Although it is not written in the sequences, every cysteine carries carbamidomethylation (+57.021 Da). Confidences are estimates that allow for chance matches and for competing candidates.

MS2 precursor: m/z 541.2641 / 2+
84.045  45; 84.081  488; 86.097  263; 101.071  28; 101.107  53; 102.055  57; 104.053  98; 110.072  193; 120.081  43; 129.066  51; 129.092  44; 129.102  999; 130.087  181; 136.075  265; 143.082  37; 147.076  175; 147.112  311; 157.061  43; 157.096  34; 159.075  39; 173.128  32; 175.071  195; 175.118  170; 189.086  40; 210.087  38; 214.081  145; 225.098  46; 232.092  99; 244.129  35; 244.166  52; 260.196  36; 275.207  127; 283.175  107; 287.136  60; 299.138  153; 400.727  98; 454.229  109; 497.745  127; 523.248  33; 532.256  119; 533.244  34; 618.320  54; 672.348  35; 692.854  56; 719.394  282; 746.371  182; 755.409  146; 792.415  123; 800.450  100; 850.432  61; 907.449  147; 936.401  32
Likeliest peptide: SSGMSEDKLK
Chance of being right: 99%
Modifications: none; Molecular formula: C43H76N12O18S; Calculated monoisotopic mass: 1080.5121 Da; Error: +1.4 ppm; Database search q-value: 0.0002; Organism: Nasonia vitripennis; Measured neutral mass: 1080.514 Da; Residues the ladder does not order: S5-K8
Peak identities: 84.05 is immonium E-H2O, 84.08 is immonium K-NH3, 86.10 is immonium L/I, 101.11 is immonium K, 102.06 is immonium E, 104.05 is immonium M, 129.10 is y1-H2O, 130.09 is y1-NH3, 147.08 is a2, 147.11 is y1, 157.06 is b2-H2O, 175.07 is b2, 214.08 is b3-H2O, 232.09 is b3, 260.20 is y2, 454.23 is y8^2+, 497.75 is y9^2+, 532.26 is prec-H2O^2+, 719.39 is y6, 850.43 is y7, 907.45 is y8

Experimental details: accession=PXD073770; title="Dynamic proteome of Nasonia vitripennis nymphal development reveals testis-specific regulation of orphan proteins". Sample: Nasonia vitripennis. Protein cleavage by trypsin. Source instrument: Q Exactive HF.